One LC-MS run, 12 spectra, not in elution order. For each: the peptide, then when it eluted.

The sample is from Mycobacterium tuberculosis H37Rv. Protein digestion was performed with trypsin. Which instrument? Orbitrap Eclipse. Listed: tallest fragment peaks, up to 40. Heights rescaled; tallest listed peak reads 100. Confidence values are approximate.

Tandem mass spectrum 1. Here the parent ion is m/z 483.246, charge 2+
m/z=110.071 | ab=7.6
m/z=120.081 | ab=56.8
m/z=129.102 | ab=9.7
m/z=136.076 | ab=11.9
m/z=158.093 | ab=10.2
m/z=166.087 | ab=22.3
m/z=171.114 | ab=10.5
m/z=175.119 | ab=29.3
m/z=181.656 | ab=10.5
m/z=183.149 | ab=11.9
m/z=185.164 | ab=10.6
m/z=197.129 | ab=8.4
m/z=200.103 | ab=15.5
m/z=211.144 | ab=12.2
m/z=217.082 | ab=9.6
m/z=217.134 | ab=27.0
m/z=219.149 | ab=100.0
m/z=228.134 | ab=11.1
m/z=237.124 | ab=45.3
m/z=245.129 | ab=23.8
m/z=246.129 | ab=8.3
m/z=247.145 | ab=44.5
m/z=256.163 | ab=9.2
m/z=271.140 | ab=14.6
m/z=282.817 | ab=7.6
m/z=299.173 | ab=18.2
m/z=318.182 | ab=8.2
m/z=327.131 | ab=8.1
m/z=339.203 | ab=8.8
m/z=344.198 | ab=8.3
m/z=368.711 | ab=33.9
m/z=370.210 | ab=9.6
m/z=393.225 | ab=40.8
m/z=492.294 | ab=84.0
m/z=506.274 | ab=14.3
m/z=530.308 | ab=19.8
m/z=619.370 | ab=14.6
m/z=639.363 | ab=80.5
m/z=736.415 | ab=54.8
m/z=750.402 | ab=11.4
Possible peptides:
- GGDPFVFAR [confident, 99%]
Ions assigned: y1 at 175.12, y3 at 393.23, y4 at 492.29, y5 at 639.36, y6 at 736.42, y6^2+ at 368.71, b4 at 327.13, y1-NH3 at 158.09, internal PF-CO at 217.13, internal FV-CO at 219.15, internal PF at 245.13, internal FV at 247.15, internal VFA at 318.18, internal PFV at 344.20, imm F at 120.08
RT (min): 78.2

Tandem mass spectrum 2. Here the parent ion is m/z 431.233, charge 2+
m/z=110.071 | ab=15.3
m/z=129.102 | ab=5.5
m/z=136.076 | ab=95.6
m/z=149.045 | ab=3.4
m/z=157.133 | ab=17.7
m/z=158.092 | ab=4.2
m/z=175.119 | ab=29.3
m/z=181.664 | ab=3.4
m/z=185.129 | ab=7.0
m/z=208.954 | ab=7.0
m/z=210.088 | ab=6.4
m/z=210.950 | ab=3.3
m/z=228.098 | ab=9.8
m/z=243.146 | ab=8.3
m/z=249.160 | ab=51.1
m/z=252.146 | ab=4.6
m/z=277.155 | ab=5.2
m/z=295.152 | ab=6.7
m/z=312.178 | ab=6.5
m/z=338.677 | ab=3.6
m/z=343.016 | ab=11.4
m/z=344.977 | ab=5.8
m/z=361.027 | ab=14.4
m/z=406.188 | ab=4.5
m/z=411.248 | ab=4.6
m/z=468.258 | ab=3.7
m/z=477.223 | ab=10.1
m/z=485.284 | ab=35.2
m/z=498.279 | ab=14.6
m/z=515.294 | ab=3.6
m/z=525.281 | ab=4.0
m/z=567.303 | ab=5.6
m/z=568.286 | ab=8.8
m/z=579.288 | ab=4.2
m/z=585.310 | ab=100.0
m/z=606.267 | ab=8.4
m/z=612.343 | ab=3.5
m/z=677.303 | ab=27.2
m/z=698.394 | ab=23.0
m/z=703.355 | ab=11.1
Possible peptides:
- YLSSVHR [confident, 99%]
Ions assigned: y1 at 175.12, y2 at 312.18, y3 at 411.25, y4 at 498.28, y5 at 585.31, y6 at 698.39, b2 at 277.16, y1-NH3 at 158.09, y2-NH3 at 295.15, y5-H2O at 567.30, y5-NH3 at 568.29, a2 at 249.16, imm H at 110.07, imm Y at 136.08
RT (min): 27.3

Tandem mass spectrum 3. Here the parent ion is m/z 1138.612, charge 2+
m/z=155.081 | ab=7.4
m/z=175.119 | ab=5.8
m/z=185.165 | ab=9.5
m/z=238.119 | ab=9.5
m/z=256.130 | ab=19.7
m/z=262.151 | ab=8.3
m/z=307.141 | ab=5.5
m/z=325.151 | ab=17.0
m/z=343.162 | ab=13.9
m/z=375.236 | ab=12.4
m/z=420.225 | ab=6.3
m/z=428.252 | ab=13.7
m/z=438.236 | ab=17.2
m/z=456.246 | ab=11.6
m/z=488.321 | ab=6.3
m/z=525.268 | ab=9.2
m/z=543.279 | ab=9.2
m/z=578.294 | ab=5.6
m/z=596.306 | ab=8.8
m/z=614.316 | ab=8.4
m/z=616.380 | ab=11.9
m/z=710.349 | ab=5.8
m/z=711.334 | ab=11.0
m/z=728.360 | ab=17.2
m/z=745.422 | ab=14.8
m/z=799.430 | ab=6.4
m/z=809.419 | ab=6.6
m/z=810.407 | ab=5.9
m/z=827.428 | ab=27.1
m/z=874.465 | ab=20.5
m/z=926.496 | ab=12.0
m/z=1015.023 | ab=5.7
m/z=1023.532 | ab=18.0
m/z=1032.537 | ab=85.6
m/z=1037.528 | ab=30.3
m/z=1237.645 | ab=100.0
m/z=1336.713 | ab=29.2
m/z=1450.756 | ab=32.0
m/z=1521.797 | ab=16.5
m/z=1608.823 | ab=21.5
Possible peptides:
- LVPGTSLSANVVTYEEQILSR [confident, 99%]
Ions assigned: y1 at 175.12, y2 at 262.15, y3 at 375.24, y4 at 488.32, y5 at 616.38, y6 at 745.42, y7 at 874.47, y8 at 1037.53, y10 at 1237.65, y11 at 1336.71, y12 at 1450.76, y13 at 1521.80, y14 at 1608.82, y19^2+ at 1032.54, y19-H2O^2+ at 1023.53, a2 at 185.17, internal PG at 155.08, internal PGT-H2O at 238.12, internal PGT at 256.13, internal PGTS at 343.16, internal PGTSL at 456.25, internal PGTSLS at 543.28
RT (min): 106.9

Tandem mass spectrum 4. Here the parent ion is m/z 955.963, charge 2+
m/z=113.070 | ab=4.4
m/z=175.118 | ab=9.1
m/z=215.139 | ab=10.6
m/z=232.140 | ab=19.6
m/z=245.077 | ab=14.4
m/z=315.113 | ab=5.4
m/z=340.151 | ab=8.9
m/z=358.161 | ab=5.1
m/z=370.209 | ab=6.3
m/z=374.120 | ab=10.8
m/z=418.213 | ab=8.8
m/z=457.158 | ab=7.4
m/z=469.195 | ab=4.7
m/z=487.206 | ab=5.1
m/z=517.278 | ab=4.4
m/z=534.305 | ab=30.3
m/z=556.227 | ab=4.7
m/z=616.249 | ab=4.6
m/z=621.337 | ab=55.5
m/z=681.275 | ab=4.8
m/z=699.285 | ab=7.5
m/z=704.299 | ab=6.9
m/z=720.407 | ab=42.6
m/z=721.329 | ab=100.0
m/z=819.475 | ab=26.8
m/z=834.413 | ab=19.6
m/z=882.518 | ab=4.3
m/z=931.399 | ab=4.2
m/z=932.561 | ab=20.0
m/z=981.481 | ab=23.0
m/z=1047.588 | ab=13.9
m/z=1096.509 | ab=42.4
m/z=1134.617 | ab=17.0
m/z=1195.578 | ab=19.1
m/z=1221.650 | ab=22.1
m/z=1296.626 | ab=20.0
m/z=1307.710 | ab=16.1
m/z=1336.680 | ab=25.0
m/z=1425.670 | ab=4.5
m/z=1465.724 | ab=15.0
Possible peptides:
- GMSGLEDSSDLVVSPYVR [confident, 99%]
Ions assigned: y1 at 175.12, y4 at 534.31, y5 at 621.34, y6 at 720.41, y7 at 819.48, y8 at 932.56, y9 at 1047.59, y10 at 1134.62, y11 at 1221.65, y12 at 1336.68, y13 at 1465.72, y4-NH3 at 517.28, b4-H2O at 315.11, internal ED at 245.08
Probably mixed in: EIDEETVDFIPNYDGR, 2+, precursor 956.43. Ions: y2 at 232.14, b3 at 358.16, b4 at 487.21, b5 at 616.25, y6 at 721.33, y7 at 834.41, y8 at 981.48, y9 at 1096.51, y10 at 1195.58, y11 at 1296.63, y12 at 1425.67
RT (min): 91.1

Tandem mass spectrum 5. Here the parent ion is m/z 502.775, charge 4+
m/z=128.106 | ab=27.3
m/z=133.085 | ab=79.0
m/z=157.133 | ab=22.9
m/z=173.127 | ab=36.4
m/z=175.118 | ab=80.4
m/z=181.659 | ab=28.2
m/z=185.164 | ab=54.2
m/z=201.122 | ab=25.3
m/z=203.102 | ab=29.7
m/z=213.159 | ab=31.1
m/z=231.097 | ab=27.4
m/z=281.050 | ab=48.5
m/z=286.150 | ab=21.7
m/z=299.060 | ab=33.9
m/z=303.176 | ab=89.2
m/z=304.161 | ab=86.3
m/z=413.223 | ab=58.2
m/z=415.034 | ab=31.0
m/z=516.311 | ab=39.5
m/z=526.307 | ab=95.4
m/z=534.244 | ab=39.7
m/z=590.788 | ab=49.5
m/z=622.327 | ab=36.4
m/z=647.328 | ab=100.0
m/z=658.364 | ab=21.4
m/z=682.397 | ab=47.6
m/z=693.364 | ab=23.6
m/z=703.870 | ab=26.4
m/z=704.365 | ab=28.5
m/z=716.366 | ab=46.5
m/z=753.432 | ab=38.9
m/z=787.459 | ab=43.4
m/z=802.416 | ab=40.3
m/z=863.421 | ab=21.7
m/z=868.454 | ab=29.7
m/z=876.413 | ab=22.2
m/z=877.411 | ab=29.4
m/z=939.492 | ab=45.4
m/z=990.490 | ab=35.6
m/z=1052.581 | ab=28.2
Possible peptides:
- VTEAAPHHLIADAGVLTHR [confident, 99%]
Ions assigned: y1 at 175.12, y3 at 413.22, y4 at 526.31, y6 at 682.40, y7 at 753.43, y8 at 868.45, y9 at 939.49, y10 at 1052.58, b2 at 201.12, a2 at 173.13
RT (min): 64.1

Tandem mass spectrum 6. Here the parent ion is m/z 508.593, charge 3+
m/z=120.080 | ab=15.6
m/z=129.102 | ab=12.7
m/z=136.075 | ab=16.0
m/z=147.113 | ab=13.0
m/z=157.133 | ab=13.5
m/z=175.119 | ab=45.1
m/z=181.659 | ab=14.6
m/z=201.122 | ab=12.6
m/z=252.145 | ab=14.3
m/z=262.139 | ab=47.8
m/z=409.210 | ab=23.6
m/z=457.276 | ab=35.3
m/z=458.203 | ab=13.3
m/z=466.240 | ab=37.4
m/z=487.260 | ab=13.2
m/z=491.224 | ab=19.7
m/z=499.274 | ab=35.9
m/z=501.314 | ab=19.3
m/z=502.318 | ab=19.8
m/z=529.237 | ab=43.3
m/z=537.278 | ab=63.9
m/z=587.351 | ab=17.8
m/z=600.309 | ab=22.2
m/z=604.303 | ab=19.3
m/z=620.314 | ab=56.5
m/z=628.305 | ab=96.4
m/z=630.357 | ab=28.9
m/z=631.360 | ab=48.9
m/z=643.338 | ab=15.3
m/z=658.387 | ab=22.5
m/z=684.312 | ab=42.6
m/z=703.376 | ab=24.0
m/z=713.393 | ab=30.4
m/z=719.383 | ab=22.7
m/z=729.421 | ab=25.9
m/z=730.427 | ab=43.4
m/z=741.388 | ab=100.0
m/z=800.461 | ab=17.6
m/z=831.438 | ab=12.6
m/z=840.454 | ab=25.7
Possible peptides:
- ARDDAVLVM[Oxidation]AGAYR [confident, 99%]
Ions assigned: y1 at 175.12, y4 at 466.24, y5 at 537.28, y6 at 684.31, b4 at 458.20, b5 at 529.24, b6 at 628.31, b7 at 741.39, b8 at 840.45, y6-CH4SO at 620.31, y7-CH4SO at 719.38, a6 at 600.31, a7 at 713.39, p-CH4SO^3+ at 487.26, imm Y at 136.08
RT (min): 59.1

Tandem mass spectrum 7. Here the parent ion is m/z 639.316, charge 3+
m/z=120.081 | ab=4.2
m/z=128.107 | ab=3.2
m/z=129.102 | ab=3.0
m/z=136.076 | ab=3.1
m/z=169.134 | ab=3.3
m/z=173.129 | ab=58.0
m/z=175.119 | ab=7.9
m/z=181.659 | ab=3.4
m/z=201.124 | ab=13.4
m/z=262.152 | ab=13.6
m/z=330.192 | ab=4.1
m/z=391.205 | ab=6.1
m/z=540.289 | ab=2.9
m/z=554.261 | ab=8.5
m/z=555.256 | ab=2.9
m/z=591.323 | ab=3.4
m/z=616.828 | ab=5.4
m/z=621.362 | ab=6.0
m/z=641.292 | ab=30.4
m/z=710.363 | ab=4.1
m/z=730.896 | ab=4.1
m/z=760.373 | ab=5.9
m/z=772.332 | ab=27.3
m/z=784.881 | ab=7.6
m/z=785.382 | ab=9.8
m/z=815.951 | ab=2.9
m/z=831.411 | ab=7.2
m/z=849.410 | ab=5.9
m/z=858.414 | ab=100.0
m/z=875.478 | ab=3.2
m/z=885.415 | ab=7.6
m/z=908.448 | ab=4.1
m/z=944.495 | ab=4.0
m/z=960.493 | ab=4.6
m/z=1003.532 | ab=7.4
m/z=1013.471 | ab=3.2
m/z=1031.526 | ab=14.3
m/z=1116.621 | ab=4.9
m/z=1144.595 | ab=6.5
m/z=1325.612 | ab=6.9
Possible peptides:
- TVFSRPGSAGALMSYESR [confident, 99%]
Ions assigned: y1 at 175.12, y2 at 262.15, y4 at 554.26, y5 at 641.29, y6 at 772.33, y7 at 885.42, y9 at 1013.47, y13 at 1325.61, y15^2+ at 784.88, y16^2+ at 858.41, b2 at 201.12, b5 at 591.32, b10 at 960.49, b11 at 1031.53, y16-H2O^2+ at 849.41, a2 at 173.13, a11 at 1003.53, imm F at 120.08, imm Y at 136.08, y15^2+ 13C at 785.38
RT (min): 72.7

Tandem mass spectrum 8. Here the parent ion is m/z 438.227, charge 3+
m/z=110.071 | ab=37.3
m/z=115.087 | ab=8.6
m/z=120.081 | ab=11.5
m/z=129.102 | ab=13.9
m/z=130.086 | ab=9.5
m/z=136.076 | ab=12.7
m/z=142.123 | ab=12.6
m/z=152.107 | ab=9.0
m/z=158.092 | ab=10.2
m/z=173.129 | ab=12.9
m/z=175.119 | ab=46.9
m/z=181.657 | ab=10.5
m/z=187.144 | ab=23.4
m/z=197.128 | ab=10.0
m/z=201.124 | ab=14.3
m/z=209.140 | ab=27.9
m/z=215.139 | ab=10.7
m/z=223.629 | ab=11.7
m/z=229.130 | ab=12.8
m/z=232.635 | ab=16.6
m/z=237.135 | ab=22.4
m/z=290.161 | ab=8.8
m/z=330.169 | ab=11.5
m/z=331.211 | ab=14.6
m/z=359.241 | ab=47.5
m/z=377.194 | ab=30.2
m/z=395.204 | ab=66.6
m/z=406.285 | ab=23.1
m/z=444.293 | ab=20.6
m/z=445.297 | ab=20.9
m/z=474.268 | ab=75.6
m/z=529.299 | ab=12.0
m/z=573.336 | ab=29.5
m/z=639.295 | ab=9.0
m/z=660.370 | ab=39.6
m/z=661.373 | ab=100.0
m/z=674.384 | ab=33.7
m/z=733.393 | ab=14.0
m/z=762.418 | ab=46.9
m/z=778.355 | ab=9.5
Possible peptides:
- HVASPM[Oxidation]TVDIAR [confident, 99%]
Ions assigned: y1 at 175.12, y3 at 359.24, y4 at 474.27, y5 at 573.34, y6 at 674.38, b2 at 237.14, b4 at 395.20, b6 at 639.30, y1-NH3 at 158.09, y2-NH3 at 229.13, b3-H2O at 290.16, b4-H2O at 377.19, a2 at 209.14, internal TV-CO at 173.13, internal TV at 201.12, imm H at 110.07
RT (min): 44.8

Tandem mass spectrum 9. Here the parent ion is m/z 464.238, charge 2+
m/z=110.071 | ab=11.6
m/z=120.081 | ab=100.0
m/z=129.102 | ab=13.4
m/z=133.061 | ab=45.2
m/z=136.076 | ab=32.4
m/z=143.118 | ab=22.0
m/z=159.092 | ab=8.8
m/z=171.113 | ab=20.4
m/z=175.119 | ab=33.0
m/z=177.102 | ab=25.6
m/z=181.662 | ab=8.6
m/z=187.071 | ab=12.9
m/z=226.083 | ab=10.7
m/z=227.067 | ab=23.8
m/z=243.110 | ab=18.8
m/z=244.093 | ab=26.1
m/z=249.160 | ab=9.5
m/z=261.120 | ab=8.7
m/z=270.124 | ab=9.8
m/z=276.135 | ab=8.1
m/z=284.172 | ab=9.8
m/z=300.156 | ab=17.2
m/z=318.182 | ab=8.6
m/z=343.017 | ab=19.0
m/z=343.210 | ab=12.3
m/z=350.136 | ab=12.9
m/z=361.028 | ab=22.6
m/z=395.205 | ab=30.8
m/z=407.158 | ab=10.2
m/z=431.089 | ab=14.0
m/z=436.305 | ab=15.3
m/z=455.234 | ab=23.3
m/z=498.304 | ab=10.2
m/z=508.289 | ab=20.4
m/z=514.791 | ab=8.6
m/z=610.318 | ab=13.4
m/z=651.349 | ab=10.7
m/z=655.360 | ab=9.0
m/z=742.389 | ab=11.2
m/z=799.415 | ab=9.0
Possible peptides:
- QGSFLGYR [confident, 99%]
Ions assigned: y1 at 175.12, y3 at 395.21, y4 at 508.29, y5 at 655.36, y6 at 742.39, y7 at 799.42, p-H2O^2+ at 455.23, internal FLG at 318.18, imm F at 120.08, imm Y at 136.08
RT (min): 60.8

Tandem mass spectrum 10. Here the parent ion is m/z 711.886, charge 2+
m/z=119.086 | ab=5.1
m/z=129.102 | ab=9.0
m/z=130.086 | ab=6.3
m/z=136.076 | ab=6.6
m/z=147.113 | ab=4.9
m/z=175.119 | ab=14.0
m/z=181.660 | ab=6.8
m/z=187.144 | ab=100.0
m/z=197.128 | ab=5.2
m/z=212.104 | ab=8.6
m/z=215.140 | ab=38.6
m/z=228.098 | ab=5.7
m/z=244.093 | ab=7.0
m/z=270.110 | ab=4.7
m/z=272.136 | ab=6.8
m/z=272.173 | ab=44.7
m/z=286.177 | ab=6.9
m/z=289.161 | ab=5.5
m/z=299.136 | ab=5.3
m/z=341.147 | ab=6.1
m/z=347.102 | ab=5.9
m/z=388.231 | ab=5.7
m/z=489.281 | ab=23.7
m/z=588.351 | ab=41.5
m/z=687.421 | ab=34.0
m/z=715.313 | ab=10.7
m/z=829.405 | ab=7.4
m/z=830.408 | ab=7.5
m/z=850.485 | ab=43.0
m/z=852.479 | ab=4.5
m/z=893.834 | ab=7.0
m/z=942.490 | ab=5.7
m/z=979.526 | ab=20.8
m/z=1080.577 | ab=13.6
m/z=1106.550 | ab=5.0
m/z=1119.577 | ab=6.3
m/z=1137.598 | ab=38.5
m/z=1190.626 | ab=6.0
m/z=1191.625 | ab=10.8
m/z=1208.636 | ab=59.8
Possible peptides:
- TLAGTEYVVTVNR [confident, 99%]
Ions assigned: y1 at 175.12, y2 at 289.16, y3 at 388.23, y4 at 489.28, y5 at 588.35, y6 at 687.42, y7 at 850.49, y8 at 979.53, y9 at 1080.58, y10 at 1137.60, y11 at 1208.64, b2 at 215.14, b3 at 286.18, y2-NH3 at 272.14, y10-H2O at 1119.58, y11-H2O at 1190.63, b2-H2O at 197.13, a2 at 187.14, imm Y at 136.08
RT (min): 67.6

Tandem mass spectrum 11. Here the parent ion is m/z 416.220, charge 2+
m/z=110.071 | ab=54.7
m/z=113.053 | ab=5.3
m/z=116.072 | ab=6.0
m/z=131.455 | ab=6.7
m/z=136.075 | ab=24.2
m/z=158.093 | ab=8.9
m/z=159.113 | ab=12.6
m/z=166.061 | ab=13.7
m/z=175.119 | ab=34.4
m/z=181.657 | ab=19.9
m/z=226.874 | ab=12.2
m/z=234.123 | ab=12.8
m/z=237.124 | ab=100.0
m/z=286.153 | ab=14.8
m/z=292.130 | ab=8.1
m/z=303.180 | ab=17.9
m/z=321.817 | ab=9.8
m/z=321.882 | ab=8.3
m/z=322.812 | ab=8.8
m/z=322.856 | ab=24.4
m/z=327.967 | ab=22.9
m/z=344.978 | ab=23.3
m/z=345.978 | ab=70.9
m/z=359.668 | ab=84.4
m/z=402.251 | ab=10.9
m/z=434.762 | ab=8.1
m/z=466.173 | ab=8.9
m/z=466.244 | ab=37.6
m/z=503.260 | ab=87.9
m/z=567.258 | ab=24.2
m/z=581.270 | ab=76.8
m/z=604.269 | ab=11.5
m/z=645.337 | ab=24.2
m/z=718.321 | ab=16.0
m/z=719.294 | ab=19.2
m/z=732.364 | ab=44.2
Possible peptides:
- VSNEVQR [confident, 99%]
Ions assigned: y1 at 175.12, y2 at 303.18, y3 at 402.25, y5 at 645.34, y6 at 732.36, y1-NH3 at 158.09, y2-NH3 at 286.15, a2 at 159.11
RT (min): 18.5

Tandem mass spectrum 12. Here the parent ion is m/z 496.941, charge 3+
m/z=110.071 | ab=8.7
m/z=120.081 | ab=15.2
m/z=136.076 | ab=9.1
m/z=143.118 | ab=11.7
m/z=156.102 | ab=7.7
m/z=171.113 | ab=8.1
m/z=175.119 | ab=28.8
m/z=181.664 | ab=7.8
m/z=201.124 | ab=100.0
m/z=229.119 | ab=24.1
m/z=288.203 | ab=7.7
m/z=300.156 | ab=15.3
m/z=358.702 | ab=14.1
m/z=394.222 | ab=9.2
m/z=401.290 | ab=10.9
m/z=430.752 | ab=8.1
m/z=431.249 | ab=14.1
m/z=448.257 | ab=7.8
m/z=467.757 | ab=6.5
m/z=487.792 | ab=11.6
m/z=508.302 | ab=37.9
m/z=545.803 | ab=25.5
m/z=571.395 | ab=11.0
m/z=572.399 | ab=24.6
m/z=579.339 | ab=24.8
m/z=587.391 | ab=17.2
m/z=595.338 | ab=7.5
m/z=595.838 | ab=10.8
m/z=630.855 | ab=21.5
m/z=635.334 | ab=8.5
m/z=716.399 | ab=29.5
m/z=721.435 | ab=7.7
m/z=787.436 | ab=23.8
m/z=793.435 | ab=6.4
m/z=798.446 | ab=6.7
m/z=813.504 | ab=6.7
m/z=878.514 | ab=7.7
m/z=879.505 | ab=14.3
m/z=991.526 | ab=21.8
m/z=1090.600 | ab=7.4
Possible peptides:
- DIAVVGFAHAPHVR [confident, 99%]
Ions assigned: y1 at 175.12, y4 at 508.30, y5 at 579.34, y6 at 716.40, y6^2+ at 358.70, y7 at 787.44, y7^2+ at 394.22, y8^2+ at 467.76, y9 at 991.53, y10 at 1090.60, y10^2+ at 545.80, y11^2+ at 595.34, y12^2+ at 630.86, b2 at 229.12, b3 at 300.16, a2 at 201.12, internal AV-CO at 143.12, internal AV at 171.11, imm H at 110.07, imm F at 120.08, y11^2+ 13C at 595.84
RT (min): 71.0